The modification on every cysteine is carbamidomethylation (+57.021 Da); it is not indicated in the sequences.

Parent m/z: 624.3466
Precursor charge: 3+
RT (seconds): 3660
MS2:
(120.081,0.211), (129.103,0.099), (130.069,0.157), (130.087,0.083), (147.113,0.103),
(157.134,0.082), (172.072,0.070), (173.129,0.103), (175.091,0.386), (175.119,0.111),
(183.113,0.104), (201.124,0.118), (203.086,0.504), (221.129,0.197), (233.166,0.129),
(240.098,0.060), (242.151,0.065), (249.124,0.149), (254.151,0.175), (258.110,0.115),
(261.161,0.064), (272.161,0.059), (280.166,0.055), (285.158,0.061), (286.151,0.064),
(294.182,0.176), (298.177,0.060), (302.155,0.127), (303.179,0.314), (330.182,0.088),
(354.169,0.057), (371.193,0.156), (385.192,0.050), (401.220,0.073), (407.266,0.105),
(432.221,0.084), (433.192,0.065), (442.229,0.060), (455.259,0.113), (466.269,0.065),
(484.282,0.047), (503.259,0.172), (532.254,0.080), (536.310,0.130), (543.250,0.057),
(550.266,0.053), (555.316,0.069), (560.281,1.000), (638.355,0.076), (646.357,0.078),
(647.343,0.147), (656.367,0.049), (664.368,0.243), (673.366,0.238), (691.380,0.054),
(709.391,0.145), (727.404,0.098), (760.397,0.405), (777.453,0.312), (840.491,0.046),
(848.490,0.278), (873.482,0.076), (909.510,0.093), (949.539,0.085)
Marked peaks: y(1) = 175.119, internal GAE-18 = 240.098, internal LGA = 242.151, internal VAT-18 = 254.151, internal GAE = 258.110, internal VAT = 272.161, b(3)-18 = 280.166, y(2)-17 = 286.151, b(3) = 298.177, y(2) = 303.179, internal LGAE = 371.193, y(3) = 432.221, b(5)-18 = 466.269, b(5) = 484.282, y(4) = 503.259, y(5)-17 = 543.250, b(6) = 555.316, y(5) = 560.281, b(7)-18 = 638.355, b(7) = 656.367, y(6) = 673.366, b(8)-18 = 709.391, b(8) = 727.404, y(7) = 760.397, b(9) = 840.491, y(8) = 873.482, b(10)-18 = 909.510
Possible peptides:
* SPLSVATALSALSLGAEQR - 0.99
Calculated mass: 1870.0160 Da; Observed mass: 1870.018 Da

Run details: Species sampled: Homo sapiens. Note that fragmentation was by HCD.